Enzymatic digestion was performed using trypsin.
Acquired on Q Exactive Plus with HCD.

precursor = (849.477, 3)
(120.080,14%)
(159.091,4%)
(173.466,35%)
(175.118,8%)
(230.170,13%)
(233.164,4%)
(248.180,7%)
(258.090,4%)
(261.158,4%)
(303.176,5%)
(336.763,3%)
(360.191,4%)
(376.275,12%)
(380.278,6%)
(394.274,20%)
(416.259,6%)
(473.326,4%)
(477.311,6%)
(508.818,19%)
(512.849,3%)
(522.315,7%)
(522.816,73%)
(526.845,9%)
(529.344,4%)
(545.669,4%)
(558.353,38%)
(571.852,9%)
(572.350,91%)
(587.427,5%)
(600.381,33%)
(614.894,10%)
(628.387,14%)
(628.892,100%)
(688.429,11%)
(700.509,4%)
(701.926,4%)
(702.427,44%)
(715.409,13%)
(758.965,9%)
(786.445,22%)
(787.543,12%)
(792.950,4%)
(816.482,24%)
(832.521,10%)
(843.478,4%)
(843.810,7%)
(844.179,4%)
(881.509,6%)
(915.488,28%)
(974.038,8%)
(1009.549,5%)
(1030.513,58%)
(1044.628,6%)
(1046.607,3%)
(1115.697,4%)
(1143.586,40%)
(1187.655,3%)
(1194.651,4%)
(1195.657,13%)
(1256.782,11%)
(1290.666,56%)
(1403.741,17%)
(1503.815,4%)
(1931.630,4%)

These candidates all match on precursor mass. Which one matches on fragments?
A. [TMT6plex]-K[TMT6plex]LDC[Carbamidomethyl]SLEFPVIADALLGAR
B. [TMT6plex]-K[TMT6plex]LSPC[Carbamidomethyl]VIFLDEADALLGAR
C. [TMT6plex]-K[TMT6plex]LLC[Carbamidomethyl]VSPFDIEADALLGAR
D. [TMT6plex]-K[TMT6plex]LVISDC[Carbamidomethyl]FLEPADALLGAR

Selected: B, [TMT6plex]-K[TMT6plex]LSPC[Carbamidomethyl]VIFLDEADALLGAR. Count the b and y ions that match: 11 for A, 25 for B, 18 for C and 11 for D.

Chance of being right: 90%
Peak annotations: 120.080 -> F immonium; 175.118 -> y(1); 230.170 -> tag ion; 233.164 -> internal-IF-CO; 258.090 -> internal-PC[Carbamidomethyl]; 261.158 -> internal-IF; 303.176 -> y(3); 394.274 -> b(3)^2+; 416.259 -> y(4); 522.816 -> b(5)^2+; 529.344 -> y(5); 572.350 -> b(6)^2+; 587.427 -> b(1); 600.381 -> y(6); 628.892 -> b(7)^2+; 700.509 -> b(2); 702.427 -> b(8)^2+; 715.409 -> y(7); 758.965 -> b(9)^2+; 786.445 -> y(8); 787.543 -> b(3); 816.482 -> b(10)^2+; 843.478 -> prec-H2O^3+; 843.810 -> prec-NH3^3+; 915.488 -> y(9); 974.038 -> b(13)^2+; 1009.549 -> b(14)^2+; 1030.513 -> y(10); 1044.628 -> b(5); 1256.782 -> b(7); 1290.666 -> y(12); 1403.741 -> y(13)